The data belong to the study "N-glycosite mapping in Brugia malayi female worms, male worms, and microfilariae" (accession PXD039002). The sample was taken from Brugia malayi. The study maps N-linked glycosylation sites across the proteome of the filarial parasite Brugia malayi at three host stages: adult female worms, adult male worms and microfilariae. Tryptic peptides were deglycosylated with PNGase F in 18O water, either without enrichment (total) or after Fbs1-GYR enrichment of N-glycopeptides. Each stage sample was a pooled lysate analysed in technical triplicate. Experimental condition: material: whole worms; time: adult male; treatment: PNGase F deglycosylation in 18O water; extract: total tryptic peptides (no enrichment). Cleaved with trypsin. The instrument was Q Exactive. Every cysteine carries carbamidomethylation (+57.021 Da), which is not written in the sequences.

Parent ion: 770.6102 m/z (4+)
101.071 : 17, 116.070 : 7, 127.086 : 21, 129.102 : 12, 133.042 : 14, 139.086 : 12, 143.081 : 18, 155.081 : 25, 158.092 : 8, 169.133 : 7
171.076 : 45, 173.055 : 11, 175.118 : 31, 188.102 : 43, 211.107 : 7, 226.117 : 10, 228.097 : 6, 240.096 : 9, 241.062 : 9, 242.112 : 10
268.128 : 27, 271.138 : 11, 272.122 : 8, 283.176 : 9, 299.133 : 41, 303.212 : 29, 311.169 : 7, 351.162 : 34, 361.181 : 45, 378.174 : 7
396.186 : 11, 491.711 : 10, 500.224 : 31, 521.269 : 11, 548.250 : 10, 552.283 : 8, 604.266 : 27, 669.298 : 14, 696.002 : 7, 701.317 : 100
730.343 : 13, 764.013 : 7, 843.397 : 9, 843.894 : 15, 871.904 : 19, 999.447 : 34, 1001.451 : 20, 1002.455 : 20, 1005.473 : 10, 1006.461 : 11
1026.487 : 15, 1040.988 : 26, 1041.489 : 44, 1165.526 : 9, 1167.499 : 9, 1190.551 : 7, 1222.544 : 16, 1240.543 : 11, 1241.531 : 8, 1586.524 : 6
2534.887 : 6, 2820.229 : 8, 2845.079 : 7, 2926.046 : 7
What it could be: {"AGPP[Oxidation]GRP[Oxidation]GNSGNAGPP[Oxidation]GPVGPP[Oxidation]GAP[Oxidation]GQPGADGER": "35%"}
Precursor neutral mass: 3078.412 Da
Peak assignments: 701.317 y7; 171.076 int(P[Oxidation]G); 361.181 y3; 1041.489 y23-H2O++; 299.133 int(P[Oxidation]GQ); 351.162 y7++; 999.447 y10; 175.118 y1; 500.224 y10++; 268.128 int(GPP[Oxidation]); 604.266 y6; 1040.988 b24++; 155.081 int(GP); 127.086 int(GP-CO); 871.904 b20++; 143.081 int(P[Oxidation]G-CO); 101.071 a2; 1222.544 b14; 843.894 b19++ M+1; 669.298 y14++; 1240.543 y13; 521.269 int(PP[Oxidation]GPVG); 396.186 b5; 173.055 int(DG); 226.117 b3; 242.112 int(P[Oxidation]GA); 1005.473 b23++; 491.711 y10-NH3++; 843.397 b19++; 1165.526 b13; 552.283 b6; 158.092 y1-NH3; 311.169 int(GPVG); 211.107 int(PP[Oxidation]); 378.174 b5-H2O